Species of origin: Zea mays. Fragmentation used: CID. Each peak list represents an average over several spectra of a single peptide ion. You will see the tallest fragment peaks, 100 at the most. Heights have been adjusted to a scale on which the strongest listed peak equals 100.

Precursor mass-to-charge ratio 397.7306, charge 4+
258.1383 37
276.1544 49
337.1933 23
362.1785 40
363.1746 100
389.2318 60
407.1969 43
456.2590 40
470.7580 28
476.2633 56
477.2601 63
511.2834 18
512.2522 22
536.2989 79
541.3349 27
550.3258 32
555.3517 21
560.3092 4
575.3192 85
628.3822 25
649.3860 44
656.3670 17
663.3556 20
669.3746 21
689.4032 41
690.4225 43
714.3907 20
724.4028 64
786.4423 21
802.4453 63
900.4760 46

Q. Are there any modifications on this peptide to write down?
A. None.

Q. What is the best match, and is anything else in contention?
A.
* PQHIVLNHLFIEK 99%

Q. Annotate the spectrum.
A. 258.1383 [y2-H2O]; 276.1544 [y2]; 363.1746 [b3]; 389.2318 [y3]; 476.2633 [b4]; 512.2522 [int NHLF]; 536.2989 [y4]; 575.3192 [b5]; 649.3860 [y5]; 786.4423 [y6]; 802.4453 [b7]; 900.4760 [y7]

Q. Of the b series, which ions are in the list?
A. b3, b4, b5 and b7.